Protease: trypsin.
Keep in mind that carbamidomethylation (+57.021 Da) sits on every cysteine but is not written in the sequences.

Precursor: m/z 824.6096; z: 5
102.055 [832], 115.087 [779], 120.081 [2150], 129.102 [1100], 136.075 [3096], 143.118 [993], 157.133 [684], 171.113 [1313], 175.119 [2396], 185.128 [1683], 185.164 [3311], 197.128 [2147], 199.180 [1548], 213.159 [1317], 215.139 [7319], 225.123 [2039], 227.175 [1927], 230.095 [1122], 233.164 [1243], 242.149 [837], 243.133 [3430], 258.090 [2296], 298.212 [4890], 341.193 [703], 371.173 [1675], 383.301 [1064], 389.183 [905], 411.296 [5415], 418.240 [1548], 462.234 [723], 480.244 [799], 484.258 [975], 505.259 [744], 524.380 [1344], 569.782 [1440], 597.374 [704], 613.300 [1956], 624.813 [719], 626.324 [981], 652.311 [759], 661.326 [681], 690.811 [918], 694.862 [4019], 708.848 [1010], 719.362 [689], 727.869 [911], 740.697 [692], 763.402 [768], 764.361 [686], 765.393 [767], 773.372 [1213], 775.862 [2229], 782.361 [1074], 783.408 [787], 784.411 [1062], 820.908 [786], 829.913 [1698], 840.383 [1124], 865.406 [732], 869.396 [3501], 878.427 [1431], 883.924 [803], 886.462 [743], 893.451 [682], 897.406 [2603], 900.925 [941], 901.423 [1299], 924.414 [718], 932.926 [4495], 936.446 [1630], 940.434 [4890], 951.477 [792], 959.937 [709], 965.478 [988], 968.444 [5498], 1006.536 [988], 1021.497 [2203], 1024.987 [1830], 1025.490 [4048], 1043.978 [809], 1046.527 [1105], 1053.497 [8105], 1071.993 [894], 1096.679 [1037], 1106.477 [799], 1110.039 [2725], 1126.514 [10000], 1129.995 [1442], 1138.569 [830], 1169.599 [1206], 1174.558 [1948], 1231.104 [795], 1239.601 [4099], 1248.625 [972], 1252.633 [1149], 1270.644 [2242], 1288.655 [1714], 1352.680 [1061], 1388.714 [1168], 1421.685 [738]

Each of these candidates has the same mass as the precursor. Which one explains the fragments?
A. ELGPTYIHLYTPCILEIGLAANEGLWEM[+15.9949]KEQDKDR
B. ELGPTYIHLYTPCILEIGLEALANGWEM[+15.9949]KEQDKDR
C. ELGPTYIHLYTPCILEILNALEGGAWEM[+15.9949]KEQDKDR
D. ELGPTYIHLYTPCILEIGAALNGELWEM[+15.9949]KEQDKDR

A, peptide ELGPTYIHLYTPCILEIGLAANEGLWEM[+15.9949]KEQDKDR. For the b and y ions, the match counts are 18 for A, 15 for B, 13 for C and 16 for D.

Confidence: 99%
Interpreted peaks: a1 = 102.055 | immonium Y = 136.075 | y1 = 175.119 | a2 = 215.139 | b2-18 = 225.123 | internal GLA = 242.149 | b2 = 243.133 | internal PCI = 371.173 | y3 = 418.240 | b5-18 = 480.244 | internal PCIL = 484.258 | internal PCILE = 613.300 | y10^2+ = 690.811 | b13-18^2+ = 764.361 | b13^2+ = 773.372 | y12^2+ = 775.862 | b14-18^2+ = 820.908 | b14^2+ = 829.913 | y13^2+ = 840.383 | y14-64^2+ = 865.406 | b15^2+ = 886.462 | b8-18 = 893.451 | y14^2+ = 897.406 | y15-64^2+ = 900.925 | y15-64^2+ isotope = 901.423 | y15-17^2+ = 924.414 | y15^2+ = 932.926 | y16-64^2+ = 936.446 | y16-17^2+ = 959.937 | y16^2+ = 968.444 | b9-18 = 1006.536 | y18-64^2+ = 1021.497 | y17^2+ = 1024.987 | y17^2+ isotope = 1025.490 | y18^2+ = 1053.497 | y19^2+ = 1110.039 | b10-18 = 1169.599 | y20^2+ = 1174.558 | y21^2+ = 1231.104 | b11-18 = 1270.644 | b11 = 1288.655
Another precursor seems to contribute: ALLLIWASYDDTIR (2+), giving b2 = 185.128 | b3 = 298.212 | b4 = 411.296 | b5 = 524.380 | y6 = 782.361 | y7 = 869.396 | y8 = 940.434 | y9 = 1126.514 | y10 = 1239.601 | y11 = 1352.680